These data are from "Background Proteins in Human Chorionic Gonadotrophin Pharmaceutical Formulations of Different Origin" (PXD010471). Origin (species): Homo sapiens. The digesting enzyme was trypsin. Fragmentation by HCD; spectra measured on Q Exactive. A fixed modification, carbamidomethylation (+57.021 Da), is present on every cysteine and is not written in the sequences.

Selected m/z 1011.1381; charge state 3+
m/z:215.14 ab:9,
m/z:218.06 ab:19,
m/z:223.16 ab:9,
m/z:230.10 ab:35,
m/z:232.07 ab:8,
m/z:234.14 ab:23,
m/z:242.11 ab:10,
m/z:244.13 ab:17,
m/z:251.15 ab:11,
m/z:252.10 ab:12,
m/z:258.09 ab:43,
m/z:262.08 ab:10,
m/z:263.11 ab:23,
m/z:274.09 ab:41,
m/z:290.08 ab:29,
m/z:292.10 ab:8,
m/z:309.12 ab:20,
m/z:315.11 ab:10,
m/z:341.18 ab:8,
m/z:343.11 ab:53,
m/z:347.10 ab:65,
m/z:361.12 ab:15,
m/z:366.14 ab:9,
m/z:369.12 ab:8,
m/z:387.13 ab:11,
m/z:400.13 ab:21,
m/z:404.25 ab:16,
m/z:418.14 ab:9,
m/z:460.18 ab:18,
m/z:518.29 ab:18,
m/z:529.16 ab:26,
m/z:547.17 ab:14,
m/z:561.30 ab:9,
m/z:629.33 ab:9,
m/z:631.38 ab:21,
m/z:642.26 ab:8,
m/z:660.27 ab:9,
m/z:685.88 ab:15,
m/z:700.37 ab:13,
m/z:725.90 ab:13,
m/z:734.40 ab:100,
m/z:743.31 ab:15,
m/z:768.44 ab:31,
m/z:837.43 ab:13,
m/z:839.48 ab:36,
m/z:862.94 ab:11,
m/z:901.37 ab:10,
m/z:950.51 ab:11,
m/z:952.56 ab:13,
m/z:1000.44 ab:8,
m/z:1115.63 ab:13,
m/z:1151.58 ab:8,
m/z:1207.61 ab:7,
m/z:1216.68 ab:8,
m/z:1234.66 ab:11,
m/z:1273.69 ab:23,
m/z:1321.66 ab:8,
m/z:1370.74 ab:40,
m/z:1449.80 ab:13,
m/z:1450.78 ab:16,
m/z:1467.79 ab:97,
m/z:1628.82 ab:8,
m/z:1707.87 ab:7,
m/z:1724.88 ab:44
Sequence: EACGELTGTVCEPCPPGTYIAHLNGLSK
How sure: very strong
Other possibilities: n/a
Modifications: only the fixed ones
Formula: C128H203N35O44S3
Theoretical neutral mass: 3030.3885 Da
Error: +1.3 ppm
Intensity explained: 81%
Protein's organism: Homo sapiens
Residues the ladder does not order: E1-C3, E5-L6, T7-E12, P13-C14, G25-L26, S27-K28
Labelled peaks: 215.14 LT internal | 218.06 CG internal | 223.16 HL-CO internal | 230.10 PC-CO internal | 232.07 AC internal | 234.14 y2 | 251.15 HL internal | 258.09 PC internal | 262.08 CE-CO internal | 290.08 CE internal | 343.11 b3-H2O | 347.10 CGE internal | 361.12 b3 | 369.12 CEP-H2O internal | 387.13 CEP internal | 400.13 b4-H2O | 404.25 y4 | 418.14 b4 | 460.18 CGEL internal | 518.29 y5 | 529.16 b5-H2O | 547.17 CEPC internal | 629.33 PPGTYI internal | 631.38 y6 | 642.26 b6-H2O | 660.27 b6 | 685.88 y13++ | 725.90 y14-NH3++ | 734.40 y14++ | 743.31 b7-H2O | 768.44 y7 | 839.48 y8 | 862.94 y16++ | 901.37 b9-H2O | 952.56 y9 | 1000.44 b10-H2O | 1115.63 y10 | 1216.68 y11 | 1273.69 y12 | 1370.74 y13 | 1449.80 y14-H2O | 1450.78 y14-NH3 | 1467.79 y14 | 1707.87 y16-NH3 | 1724.88 y16